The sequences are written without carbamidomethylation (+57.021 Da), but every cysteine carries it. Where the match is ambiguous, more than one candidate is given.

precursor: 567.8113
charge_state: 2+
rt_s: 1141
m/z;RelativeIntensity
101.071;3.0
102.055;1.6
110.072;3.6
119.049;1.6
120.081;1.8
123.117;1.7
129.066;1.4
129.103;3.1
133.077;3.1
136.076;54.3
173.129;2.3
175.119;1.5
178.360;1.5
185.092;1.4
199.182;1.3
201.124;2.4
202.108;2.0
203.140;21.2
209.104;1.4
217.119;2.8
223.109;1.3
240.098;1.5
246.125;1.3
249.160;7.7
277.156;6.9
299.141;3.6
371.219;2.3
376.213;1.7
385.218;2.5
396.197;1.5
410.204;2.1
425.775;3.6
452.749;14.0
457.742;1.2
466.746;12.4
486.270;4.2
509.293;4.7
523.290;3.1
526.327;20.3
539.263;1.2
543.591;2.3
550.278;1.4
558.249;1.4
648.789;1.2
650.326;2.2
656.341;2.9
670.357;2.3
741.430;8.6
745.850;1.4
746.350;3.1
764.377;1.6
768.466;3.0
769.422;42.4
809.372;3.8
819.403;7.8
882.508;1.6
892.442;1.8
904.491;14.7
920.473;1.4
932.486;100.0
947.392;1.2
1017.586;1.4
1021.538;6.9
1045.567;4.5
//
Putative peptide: ISERPSVYLA (99%)
Elemental formula: C51H83N13O16
Precursor error: -0.0 ppm
Backbone bonds with an ion: 7 of 9
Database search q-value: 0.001
Protein: Cylicin-2 (CYLC2, Q14093)
Location: 84-93
Order taken from the database: E3-R4, P5-S6
Annotation: 102.055 imm(E), 136.076 imm(Y), 173.129 a2, 185.092 internal-PS, 201.124 b2, 203.140 y2, 249.160 internal-YL-CO, 277.156 internal-YL, 376.213 b7-H2O++, 385.218 b7++, 457.742 b8-H2O++, 466.746 b8++, 486.270 b4, 523.290 b9++, 670.357 b6, 741.430 a7, 769.422 b7, 904.491 a8, 932.486 b8, 1021.538 y9, 1045.567 b9

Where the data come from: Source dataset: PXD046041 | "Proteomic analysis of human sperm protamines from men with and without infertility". The sample originates from Homo sapiens. The study assesses protamine isoforms and post-translational modifications in human sperm to find how they differ in infertile men with reduced sperm motility or low sperm count. Sperm from fertile normozoospermic men, infertile asthenozoospermic men and infertile oligoasthenoteratozoospermic men were analysed by top-down and bottom-up LC-MS. These bottom-up runs digest gel-isolated protamine bands with trypsin, chymotrypsin or elastase. Conditions of this sample: material: sperm; extract: acid-extracted protamines, gel bands of protamine 1 and 2. Digestion was done with trypsin. The mass spectrometer used for acquisition was Orbitrap Fusion Lumos.